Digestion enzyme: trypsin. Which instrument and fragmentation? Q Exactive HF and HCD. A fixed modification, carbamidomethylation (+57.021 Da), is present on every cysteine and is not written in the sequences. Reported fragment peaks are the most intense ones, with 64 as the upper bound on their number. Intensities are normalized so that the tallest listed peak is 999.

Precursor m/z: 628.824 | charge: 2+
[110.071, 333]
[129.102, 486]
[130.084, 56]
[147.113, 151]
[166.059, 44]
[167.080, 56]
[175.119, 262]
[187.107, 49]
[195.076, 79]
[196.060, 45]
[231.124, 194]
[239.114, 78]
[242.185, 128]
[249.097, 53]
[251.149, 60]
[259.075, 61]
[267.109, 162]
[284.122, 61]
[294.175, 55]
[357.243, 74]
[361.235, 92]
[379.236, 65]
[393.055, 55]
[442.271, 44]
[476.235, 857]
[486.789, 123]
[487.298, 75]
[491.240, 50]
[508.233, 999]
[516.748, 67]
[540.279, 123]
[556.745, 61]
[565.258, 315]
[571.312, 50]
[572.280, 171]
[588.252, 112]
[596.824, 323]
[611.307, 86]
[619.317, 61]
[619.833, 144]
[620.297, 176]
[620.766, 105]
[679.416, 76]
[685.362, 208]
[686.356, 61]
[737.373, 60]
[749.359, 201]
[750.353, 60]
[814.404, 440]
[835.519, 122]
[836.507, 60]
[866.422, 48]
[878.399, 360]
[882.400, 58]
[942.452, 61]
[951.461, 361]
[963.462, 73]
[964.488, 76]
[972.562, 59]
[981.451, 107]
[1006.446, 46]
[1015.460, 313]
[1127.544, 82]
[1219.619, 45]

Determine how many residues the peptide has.
Its length is 10 residues.

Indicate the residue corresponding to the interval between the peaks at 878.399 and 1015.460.
Spacing 137.061 -> histidine (H), residue mass 137.059.

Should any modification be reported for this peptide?
Yes, it has oxidation on M7.

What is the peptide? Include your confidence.
LKHENEM[Oxidation]ALR
Reliability: very strong

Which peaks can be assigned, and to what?
175.119 [y1], 749.359 [y6], 878.399 [y7], 1015.460 [y8], 508.233 [y8^2], 572.280 [y9^2], 242.185 [b2], 685.362 [y6-64], 814.404 [y7-64], 951.461 [y8-64], 476.235 [y8-64^2], 540.279 [y9-64^2], 361.235 [b3-18], 596.824 [precursor-64^2], 110.071 [imm. H]